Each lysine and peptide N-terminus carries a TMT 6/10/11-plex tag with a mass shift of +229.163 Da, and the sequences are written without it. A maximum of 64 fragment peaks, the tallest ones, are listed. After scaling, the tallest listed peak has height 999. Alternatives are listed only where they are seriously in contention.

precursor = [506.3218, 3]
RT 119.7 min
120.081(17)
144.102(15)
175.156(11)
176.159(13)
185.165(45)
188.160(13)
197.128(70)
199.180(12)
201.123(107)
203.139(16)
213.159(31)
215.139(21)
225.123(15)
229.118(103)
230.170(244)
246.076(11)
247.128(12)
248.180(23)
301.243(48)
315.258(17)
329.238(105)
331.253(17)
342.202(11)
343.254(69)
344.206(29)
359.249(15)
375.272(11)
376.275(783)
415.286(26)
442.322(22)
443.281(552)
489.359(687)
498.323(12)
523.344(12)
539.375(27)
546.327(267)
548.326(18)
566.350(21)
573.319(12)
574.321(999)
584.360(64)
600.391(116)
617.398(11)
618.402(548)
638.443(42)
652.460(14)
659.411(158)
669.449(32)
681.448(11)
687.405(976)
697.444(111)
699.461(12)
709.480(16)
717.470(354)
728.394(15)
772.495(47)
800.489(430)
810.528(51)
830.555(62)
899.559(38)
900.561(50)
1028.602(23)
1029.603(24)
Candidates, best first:
#1 VNMLIVELK, probability 99%
Modified residues: only the fixed ones | Chemical formula: C64[13C]8H127N13[15N]2O17S | Theoretical neutral mass: 1515.9464 Da | Bond coverage: 8 of 8 | From protein: Dynein heavy chain, cytoplasmic (Dhc64C, P37276) | Position in protein: 1386-1394 | Species: Drosophila melanogaster
Ion assignments: 185.17: IV-28 internal, 201.12: VE-28 internal, 213.16: IV internal, 229.12: VE internal, 230.17: whole tag, 301.24: a1, 329.24: b1, 342.20: IVE internal, 359.25: y1-17, 376.28: y1, 415.29: a2, 443.28: b2, 489.36: y2, 546.33: a3, 574.32: b3, 600.39: y3-18, 618.40: y3, 659.41: a4, 687.41: b4, 699.46: y4-18, 717.47: y4, 772.50: a5, 800.49: b5, 830.56: y5, 899.56: b6, 1028.60: b7, 1029.60: b7 isotope

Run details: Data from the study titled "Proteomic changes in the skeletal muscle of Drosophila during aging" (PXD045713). Sample source (organism): Drosophila melanogaster. The peptides come from proteins digested with trypsin. Which instrument and fragmentation? Orbitrap Fusion and HCD.